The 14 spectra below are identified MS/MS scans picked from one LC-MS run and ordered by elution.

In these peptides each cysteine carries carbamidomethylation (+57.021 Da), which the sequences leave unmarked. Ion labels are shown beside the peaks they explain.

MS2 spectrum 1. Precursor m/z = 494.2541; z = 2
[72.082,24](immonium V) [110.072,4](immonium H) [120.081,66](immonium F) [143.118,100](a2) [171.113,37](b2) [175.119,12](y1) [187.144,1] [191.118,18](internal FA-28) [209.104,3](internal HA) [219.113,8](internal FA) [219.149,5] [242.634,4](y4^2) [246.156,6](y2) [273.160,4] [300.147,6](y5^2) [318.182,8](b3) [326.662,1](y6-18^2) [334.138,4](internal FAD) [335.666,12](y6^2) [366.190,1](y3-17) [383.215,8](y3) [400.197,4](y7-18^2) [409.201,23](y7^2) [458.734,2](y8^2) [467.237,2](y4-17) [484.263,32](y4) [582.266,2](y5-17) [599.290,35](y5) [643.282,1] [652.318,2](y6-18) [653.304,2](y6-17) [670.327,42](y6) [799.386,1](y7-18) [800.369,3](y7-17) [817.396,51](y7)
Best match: AVFADTHAR
Match probability: 0.99
Bonds covered: 8 of 8 | Protein's organism: Frankia alni

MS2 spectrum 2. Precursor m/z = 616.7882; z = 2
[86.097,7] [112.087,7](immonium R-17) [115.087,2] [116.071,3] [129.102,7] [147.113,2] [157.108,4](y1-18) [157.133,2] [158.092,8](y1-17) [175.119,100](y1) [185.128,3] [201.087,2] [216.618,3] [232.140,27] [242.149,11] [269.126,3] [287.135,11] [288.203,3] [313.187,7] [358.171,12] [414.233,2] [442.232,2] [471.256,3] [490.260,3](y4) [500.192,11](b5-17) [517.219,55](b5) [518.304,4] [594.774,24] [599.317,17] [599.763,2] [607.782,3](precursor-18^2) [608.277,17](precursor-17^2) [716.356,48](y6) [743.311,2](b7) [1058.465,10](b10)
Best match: RGGMDPEVTDR
Match probability: 0.90
Bonds covered: 3 of 10 | Protein's organism: Frankia alni

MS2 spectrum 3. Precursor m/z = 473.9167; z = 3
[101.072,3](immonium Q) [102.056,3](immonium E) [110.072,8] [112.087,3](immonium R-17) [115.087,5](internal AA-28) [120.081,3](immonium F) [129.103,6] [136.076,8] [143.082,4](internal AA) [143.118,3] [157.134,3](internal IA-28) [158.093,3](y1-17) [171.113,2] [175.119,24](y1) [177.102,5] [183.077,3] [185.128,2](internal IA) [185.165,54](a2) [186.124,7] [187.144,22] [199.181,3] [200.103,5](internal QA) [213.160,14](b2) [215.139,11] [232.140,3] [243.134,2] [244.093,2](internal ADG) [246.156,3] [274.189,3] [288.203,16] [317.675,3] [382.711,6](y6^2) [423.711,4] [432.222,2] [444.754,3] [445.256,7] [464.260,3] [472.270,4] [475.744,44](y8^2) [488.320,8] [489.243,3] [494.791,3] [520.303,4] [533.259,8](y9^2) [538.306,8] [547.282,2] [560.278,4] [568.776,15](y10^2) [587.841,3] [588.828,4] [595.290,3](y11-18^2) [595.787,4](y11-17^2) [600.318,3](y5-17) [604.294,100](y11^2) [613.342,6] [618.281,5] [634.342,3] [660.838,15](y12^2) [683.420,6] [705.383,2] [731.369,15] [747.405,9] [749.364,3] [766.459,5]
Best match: VIAADGEFQASRR
Match probability: 0.99
Bonds covered: 7 of 12 | Protein's organism: Frankia alni

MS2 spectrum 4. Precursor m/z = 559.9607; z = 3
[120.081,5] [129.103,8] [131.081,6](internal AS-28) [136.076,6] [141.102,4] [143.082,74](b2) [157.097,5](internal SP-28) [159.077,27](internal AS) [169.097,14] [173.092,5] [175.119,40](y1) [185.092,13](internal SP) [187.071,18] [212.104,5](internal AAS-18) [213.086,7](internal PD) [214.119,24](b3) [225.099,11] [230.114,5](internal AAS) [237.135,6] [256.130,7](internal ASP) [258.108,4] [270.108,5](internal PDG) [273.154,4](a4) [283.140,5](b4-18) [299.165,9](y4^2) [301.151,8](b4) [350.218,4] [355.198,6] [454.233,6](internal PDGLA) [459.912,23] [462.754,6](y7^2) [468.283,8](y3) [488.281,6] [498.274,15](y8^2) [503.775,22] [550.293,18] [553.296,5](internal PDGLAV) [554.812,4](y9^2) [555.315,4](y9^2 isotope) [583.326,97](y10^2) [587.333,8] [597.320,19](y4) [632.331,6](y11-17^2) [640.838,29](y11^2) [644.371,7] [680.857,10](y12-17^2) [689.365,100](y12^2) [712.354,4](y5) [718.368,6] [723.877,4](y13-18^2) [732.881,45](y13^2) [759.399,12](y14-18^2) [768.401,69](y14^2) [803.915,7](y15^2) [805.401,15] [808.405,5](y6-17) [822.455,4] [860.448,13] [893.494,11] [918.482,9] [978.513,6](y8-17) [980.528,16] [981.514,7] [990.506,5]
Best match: AAASPDGLAVIDEHRR
Match probability: 0.99
Bonds covered: 13 of 15 | Protein's organism: Frankia alni

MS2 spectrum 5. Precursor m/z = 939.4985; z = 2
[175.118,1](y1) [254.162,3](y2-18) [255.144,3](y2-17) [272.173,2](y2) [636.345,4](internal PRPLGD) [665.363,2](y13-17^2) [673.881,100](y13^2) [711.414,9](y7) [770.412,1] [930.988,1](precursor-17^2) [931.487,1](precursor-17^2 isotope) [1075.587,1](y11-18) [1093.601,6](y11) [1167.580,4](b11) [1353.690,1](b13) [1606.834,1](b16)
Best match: YVGPDPRPLGDVSPGVPR
Match probability: 0.90
Bonds covered: 6 of 17 | Protein's organism: Frankia alni

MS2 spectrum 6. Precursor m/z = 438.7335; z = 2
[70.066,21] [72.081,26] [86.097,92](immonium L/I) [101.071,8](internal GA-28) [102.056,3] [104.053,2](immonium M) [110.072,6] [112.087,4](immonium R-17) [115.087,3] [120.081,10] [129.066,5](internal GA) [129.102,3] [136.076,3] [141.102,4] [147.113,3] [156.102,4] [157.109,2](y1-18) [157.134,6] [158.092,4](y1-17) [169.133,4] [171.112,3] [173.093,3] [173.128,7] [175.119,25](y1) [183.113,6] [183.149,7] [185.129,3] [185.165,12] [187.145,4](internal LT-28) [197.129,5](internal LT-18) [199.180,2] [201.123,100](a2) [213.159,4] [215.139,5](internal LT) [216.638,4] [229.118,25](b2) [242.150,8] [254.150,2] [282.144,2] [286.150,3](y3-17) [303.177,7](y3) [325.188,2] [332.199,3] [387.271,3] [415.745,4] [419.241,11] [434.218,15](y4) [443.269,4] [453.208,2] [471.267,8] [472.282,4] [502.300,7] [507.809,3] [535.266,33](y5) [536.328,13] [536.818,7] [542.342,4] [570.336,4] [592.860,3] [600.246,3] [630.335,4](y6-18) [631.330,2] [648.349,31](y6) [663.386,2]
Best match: DILTMGAR
Match probability: 0.85
Bonds covered: 5 of 7

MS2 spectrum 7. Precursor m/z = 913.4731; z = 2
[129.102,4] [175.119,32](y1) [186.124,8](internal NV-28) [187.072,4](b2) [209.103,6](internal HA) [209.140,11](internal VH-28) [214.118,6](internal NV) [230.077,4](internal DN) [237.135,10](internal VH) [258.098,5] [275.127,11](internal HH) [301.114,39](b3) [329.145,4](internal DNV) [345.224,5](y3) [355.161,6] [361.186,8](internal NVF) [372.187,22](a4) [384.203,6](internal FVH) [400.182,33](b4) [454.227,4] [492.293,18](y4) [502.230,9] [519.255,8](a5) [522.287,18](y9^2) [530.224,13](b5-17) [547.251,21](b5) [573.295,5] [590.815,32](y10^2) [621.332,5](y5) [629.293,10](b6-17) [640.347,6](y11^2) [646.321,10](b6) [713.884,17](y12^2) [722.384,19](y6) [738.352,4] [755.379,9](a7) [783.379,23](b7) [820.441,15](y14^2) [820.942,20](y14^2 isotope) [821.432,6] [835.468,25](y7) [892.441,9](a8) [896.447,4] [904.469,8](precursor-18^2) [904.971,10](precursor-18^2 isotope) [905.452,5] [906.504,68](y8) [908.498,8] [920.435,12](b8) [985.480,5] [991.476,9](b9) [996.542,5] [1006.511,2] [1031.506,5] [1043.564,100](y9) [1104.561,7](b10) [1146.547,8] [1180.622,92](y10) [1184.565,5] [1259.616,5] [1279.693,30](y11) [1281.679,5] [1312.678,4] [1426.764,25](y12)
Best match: ADNVFVHHAITEFAVR
Match probability: 0.99
Bonds covered: 13 of 15 | Protein's organism: Frankia alni

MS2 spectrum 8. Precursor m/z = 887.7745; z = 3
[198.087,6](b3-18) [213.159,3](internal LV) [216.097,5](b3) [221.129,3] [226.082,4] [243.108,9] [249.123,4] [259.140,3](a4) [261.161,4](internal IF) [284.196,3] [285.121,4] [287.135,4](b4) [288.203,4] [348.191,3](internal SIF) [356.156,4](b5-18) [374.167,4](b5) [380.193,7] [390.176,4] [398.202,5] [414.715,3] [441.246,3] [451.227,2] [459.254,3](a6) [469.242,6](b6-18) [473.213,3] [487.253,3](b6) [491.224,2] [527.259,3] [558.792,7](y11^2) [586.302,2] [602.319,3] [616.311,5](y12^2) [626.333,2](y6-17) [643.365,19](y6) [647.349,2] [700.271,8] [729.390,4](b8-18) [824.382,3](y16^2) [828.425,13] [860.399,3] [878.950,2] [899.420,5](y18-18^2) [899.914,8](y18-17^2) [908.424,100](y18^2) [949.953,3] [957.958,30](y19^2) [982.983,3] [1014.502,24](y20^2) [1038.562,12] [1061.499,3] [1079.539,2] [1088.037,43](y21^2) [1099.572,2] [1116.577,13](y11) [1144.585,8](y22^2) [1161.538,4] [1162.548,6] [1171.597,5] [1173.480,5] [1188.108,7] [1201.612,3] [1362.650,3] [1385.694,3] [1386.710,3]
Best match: ASGASIFLVPAANCADATSVDSGRAPR
Match probability: 0.90
Bonds covered: 11 of 26 | Protein's organism: Frankia alni

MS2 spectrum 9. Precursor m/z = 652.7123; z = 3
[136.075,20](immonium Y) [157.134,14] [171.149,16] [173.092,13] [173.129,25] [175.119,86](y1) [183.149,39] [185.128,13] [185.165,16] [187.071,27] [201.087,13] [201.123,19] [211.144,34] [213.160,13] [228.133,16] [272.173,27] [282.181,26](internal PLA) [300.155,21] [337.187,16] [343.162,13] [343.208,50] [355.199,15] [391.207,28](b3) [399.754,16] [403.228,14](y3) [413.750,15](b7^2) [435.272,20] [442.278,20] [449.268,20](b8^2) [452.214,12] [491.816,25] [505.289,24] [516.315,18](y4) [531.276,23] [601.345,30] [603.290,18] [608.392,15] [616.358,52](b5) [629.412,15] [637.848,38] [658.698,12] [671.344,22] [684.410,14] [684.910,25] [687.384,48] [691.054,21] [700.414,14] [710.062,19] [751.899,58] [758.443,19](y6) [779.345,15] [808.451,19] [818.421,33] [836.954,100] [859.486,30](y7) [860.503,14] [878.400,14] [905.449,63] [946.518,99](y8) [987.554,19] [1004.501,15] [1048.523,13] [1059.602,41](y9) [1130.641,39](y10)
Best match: RAYPKPLAISTEILLDR
Match probability: 0.99
Bonds covered: 10 of 16 | Protein's organism: Frankia alni

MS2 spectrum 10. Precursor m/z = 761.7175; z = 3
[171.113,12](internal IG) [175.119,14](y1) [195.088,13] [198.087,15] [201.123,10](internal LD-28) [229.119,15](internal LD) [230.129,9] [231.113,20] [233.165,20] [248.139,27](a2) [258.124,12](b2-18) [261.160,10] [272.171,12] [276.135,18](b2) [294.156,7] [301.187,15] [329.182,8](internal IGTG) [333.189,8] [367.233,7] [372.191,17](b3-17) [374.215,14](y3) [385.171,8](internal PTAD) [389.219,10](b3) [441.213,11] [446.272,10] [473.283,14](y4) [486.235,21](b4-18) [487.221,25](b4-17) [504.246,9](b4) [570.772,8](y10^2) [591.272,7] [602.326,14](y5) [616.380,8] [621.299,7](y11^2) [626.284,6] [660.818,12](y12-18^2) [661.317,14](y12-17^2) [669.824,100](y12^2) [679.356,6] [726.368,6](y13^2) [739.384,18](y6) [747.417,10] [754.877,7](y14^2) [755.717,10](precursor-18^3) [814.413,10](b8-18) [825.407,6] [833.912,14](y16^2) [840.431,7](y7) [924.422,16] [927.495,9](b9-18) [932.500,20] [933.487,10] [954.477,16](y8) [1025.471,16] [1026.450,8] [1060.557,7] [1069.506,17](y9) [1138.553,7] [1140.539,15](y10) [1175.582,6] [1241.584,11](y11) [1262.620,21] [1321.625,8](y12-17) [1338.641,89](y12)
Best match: QFLDIGTGLPTADNTHEVAQR
Match probability: 0.99
Bonds covered: 17 of 20
Further peaks fit a co-eluting peptide: FLSDQGQMAVLTGR, 2+, precursor 761.89. Ions: b2 261.16, y3 333.19, y4 446.27, y6 616.38, y7 747.42, y9 932.50, y10 1060.56, y11 1175.58, y12 1262.62

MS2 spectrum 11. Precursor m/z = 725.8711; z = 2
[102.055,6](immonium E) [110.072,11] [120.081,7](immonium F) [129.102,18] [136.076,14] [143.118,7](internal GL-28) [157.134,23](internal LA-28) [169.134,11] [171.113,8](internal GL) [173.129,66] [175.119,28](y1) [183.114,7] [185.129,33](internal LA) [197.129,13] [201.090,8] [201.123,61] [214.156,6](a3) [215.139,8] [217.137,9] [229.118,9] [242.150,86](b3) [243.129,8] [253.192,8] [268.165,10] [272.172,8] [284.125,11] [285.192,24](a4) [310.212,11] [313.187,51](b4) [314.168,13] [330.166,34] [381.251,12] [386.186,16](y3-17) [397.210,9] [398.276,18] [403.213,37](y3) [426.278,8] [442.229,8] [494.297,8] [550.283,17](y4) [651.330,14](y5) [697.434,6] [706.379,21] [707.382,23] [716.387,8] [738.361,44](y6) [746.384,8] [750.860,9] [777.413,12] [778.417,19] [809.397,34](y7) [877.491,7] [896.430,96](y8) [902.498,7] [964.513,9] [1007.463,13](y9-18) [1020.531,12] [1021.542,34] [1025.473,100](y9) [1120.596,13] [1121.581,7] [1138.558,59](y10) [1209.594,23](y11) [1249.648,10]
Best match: AGLALESASTFPMR
Match probability: 0.99
Bonds covered: 10 of 13 | Protein's organism: Frankia alni
Further peaks fit a co-eluting peptide: TVEVGSVAPDFSLK, 2+, precursor 724.89. Ions: b2 201.12, b3 330.17, y4 494.30, y6 706.38, y7 777.41, y10 1020.53

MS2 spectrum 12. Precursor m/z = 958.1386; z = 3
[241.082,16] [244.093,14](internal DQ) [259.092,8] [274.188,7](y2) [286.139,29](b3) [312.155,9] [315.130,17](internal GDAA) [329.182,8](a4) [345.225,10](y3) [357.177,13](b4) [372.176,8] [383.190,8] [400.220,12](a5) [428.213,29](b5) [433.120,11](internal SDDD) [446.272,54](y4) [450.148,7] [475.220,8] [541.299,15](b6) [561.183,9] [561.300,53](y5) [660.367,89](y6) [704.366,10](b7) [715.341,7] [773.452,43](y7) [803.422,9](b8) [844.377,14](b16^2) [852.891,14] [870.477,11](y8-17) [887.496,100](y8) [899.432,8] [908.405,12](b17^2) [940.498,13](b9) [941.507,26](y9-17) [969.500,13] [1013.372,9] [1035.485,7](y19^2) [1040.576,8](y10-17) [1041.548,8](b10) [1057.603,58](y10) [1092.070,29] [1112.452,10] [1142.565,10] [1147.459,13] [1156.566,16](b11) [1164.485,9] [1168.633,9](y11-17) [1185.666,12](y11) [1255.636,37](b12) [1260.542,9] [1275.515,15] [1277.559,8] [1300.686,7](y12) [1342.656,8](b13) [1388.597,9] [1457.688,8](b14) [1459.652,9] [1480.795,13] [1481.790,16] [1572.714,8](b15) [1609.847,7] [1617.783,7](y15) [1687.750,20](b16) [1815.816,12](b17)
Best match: LGDAALYVHTDVSDDDQVANLVDTAVR
Match probability: 0.99
Bonds covered: 22 of 26 | Protein's organism: Frankia alni

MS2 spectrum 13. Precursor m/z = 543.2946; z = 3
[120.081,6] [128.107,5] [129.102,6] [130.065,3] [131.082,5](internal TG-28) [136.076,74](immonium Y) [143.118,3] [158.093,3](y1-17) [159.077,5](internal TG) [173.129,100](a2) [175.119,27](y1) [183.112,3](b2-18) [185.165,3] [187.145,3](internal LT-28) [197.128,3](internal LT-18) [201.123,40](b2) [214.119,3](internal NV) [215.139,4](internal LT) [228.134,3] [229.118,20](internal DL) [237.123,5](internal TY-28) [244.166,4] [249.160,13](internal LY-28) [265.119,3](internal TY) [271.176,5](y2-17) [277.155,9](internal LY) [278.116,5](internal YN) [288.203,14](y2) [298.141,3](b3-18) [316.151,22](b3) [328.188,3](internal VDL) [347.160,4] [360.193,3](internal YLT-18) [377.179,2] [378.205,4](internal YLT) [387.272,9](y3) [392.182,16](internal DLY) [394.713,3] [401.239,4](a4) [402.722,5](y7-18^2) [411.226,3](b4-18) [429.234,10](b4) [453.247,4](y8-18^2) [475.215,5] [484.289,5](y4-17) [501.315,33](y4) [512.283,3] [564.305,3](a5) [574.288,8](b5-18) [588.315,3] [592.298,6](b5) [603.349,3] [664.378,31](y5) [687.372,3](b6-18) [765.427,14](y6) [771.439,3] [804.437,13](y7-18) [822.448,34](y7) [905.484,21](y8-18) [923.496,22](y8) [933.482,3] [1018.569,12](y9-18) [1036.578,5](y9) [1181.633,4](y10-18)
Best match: TVDLYLTGTYNVLR
Match probability: 0.99
Bonds covered: 12 of 13 | Protein's organism: Frankia alni

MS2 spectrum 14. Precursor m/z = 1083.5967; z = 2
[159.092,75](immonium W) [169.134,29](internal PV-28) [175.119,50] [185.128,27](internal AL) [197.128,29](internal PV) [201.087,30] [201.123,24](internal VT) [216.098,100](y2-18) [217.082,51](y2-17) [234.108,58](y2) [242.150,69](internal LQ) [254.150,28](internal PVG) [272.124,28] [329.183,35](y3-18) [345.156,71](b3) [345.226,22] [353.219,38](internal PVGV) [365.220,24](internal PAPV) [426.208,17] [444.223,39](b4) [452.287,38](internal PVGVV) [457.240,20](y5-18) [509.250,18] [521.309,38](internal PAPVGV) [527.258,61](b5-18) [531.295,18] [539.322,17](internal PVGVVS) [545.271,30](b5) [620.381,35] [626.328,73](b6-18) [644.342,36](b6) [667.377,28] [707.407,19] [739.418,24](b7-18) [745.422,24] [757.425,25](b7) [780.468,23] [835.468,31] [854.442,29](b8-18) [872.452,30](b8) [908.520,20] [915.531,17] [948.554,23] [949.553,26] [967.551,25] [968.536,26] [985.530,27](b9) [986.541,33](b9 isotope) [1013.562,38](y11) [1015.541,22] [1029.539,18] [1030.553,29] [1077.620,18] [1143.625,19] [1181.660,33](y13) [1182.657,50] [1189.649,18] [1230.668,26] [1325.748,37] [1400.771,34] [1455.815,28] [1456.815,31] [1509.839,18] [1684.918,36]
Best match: TGWVTVLDLPAPVGVVSGALQS
Match probability: 0.90
Bonds covered: 9 of 21 | Protein's organism: Frankia alni

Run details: The sample under study is from Frankia alni ACN14a. Recorded for this sample: strain: ACN14a. Cleavage enzyme: trypsin. These spectra were measured on Q Exactive.